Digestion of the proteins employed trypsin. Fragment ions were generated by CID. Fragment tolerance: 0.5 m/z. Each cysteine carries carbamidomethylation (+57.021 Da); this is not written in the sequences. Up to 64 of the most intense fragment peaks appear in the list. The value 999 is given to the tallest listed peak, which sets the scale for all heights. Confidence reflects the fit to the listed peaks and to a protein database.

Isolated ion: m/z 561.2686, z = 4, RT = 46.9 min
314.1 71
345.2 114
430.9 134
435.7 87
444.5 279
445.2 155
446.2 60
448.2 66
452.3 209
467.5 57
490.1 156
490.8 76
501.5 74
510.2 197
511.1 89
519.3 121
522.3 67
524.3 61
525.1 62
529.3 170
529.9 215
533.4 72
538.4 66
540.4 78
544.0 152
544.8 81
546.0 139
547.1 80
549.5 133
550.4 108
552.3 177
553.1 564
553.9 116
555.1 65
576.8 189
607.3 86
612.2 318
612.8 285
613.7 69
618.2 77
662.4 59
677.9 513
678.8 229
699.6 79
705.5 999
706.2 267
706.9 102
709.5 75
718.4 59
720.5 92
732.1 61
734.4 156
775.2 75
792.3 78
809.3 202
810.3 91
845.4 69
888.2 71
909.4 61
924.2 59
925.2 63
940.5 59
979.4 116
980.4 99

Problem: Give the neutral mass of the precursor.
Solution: Neutral mass: 2241.045 Da; formula: (m/z − 1.00728) × 4.

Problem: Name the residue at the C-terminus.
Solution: R = arginine.

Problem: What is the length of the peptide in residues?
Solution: It has 20 residues.

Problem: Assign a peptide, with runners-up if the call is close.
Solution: GAPHPPSMLMADSWNKPYSR (confidence 99%)

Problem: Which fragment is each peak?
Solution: [(522.3, "y4"), (519.3, "y8++"), (576.8, "y9++"), (612.2, "y10++"), (677.9, "y11++"), (734.4, "y12++"), (490.1, "y12+++"), (940.5, "y16++"), (705.5, "y18+++"), (775.2, "b8"), (510.2, "b10++"), (546.0, "b11++"), (909.4, "b17++"), (345.2, "b4-H2O"), (529.3, "a6")]

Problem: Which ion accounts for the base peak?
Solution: The ion at m/z 705.5 is y18+++, corresponding to the last 18 residues (PHPPSMLMADSWNKPYSR), charge 3+.

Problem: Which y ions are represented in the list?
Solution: y4, y8, y9, y10, y11, y12, y16 and y18.

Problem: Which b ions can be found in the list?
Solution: b8, b10, b11 and b17.

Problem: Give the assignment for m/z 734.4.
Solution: The m/z 734.4 peak is y12++, meaning the last 12 residues (LMADSWNKPYSR), charge 2+.